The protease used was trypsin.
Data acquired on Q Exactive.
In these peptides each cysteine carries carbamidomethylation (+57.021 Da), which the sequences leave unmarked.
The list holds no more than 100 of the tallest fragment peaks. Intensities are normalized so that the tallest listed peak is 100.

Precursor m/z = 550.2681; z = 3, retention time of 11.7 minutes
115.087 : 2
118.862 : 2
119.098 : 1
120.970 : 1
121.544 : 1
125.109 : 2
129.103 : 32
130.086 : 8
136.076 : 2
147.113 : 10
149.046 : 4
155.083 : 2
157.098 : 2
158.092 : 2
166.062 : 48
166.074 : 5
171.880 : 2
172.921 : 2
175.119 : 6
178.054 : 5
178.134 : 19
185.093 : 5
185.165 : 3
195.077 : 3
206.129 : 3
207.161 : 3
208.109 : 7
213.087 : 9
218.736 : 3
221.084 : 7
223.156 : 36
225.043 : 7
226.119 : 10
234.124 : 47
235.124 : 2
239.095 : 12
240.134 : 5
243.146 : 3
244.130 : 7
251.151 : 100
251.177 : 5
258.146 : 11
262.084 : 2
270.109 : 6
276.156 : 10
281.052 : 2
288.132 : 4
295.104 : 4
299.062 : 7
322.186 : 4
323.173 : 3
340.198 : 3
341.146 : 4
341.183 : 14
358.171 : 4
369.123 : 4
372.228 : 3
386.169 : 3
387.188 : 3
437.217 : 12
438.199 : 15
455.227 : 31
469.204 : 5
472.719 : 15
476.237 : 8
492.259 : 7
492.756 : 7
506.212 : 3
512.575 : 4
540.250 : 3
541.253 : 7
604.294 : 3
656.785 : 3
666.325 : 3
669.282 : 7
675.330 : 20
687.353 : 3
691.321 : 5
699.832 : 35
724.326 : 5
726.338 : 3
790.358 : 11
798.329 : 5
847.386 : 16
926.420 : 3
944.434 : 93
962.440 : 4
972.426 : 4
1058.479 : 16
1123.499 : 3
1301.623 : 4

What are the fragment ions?
y1 +K 147.113 | y2 +E 276.156 | y4 +AE 476.237 | y5 +Q 604.294 | y6 +A 675.330 | y7 +D 790.358 | y8 +G 847.386 | y9 +P 944.434 | y9(2+) 472.719 | y10 +N 1058.479 | y13(2+) +PDK 699.832 | y14(3+) +H 512.575 | b2 +LH 251.151 | y1-18 129.103 | y1-17 130.086 | y2-18 258.146 | y3-18 387.188 | y9-18 926.420 | y13-17(2+) 691.321 | b6-18 687.353 | a2 223.156 | internal-PG 155.083 | internal-PD-28 185.093 | internal-PD 213.087 | internal-KN 243.146 | internal-DK 244.130 | internal-PGD 270.109 | internal-KNP 340.198 | internal-PGDA 341.146 | internal-PDK 341.183 | internal-DKN 358.171 | internal-DAQA 386.169 | internal-PDKN 455.227 | internal-PGDAQ 469.204

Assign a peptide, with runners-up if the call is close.
1. LHPDKNPGDAQAEEK - 99%